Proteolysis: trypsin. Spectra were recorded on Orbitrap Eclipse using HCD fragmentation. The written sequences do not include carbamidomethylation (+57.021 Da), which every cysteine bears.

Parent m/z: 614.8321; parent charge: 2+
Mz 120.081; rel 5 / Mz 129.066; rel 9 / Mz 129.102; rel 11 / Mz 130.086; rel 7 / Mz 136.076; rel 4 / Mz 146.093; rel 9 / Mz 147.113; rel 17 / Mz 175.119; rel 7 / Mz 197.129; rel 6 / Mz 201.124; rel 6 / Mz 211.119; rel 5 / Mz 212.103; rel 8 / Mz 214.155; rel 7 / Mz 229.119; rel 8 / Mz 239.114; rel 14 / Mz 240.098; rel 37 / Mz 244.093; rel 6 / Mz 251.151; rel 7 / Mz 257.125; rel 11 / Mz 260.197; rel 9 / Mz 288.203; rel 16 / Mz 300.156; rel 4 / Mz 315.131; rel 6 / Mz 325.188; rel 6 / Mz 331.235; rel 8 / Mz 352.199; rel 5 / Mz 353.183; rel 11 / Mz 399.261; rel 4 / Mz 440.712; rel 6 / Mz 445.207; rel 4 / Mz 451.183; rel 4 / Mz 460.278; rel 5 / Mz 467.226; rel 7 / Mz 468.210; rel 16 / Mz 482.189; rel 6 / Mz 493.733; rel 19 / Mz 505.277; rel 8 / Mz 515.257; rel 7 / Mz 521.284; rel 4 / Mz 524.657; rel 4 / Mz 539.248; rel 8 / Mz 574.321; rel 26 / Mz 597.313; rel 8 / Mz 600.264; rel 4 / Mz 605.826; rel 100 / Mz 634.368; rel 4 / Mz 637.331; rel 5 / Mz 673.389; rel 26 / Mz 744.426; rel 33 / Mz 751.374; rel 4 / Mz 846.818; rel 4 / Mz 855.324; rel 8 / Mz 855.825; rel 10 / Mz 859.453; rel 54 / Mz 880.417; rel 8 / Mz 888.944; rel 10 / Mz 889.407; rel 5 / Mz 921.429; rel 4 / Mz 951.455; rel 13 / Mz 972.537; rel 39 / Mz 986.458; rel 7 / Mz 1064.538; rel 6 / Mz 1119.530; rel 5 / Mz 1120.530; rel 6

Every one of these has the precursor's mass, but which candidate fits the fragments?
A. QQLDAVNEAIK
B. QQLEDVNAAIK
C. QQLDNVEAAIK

Choice A (QQLDAVNEAIK). Match counts for b and y ions: 10 for A, 6 for B and 7 for C.

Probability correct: 99%
Peak labels: 605.826 = parent-H2O++, 859.453 = y8, 972.537 = y9, 240.098 = b2-NH3, 744.426 = y7, 574.321 = y5, 673.389 = y6, 147.113 = y1, 468.210 = b4-NH3, 239.114 = b2-H2O, 951.455 = b9-H2O, 129.102 = y1-H2O, 257.125 = b2, 353.183 = b3-NH3, 260.197 = y2, 331.235 = y3, 229.119 = internal LD, 880.417 = b8-H2O, 539.248 = b5-NH3, 130.086 = y1-NH3, 467.226 = b4-H2O, 315.131 = internal NEA, 201.124 = internal LD-CO, 244.093 = internal NE, 1064.538 = b10-H2O, 352.199 = b3-H2O, 460.278 = y4, 637.331 = b6-H2O, 300.156 = internal LDA, 751.374 = b7-H2O